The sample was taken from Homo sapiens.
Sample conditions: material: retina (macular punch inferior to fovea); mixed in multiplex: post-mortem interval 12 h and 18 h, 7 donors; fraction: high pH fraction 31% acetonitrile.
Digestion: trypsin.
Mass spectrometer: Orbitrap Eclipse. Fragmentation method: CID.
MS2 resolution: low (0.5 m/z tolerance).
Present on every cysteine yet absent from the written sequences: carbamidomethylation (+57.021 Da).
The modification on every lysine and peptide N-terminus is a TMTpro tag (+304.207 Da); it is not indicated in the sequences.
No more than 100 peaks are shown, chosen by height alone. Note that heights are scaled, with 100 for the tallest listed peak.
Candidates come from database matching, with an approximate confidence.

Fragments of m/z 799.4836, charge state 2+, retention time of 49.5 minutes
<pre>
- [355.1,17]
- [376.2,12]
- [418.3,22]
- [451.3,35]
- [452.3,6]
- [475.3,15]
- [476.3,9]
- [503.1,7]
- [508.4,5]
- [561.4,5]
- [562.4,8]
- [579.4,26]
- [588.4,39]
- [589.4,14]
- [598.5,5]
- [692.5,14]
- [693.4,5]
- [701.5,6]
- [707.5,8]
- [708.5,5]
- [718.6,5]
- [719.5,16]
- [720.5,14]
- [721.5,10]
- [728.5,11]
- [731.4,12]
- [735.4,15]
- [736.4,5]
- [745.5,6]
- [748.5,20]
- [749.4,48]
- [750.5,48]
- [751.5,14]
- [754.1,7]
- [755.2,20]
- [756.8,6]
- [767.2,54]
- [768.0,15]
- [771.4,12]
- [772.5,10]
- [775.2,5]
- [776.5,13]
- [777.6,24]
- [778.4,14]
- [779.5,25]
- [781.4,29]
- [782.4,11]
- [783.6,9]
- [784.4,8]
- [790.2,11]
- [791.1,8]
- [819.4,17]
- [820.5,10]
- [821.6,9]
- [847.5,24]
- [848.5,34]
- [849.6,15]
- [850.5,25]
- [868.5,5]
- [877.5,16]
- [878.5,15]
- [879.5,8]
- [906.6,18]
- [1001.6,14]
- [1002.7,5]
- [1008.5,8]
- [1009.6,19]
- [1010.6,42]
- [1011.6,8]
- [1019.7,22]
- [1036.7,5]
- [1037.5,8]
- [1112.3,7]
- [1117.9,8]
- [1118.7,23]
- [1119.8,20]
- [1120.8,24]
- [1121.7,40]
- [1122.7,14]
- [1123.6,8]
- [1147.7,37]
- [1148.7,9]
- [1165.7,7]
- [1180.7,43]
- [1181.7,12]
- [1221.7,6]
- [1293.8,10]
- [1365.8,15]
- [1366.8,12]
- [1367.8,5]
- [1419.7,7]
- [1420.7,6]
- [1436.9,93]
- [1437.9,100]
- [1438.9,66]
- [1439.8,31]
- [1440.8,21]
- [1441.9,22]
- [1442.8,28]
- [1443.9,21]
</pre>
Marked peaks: 1180.7: y7 | 1147.7: b7 | 451.3: y1 | 579.4: y2 | 1019.7: b6 | 418.3: b1 | 906.6: b5 | 1001.6: b6-H2O | 692.5: y3 | 1181.7: y7 iso1 | 1148.7: b7 iso1 | 452.3: y1 iso1 | 693.4: y3 iso1
ID: LCISQIQK
Estimated confidence: low, 45%
Other candidates: LCLSQLQK [low, 45%]
The sequence fits with Ile and with Leu.
Measured neutral mass: 1596.953 Da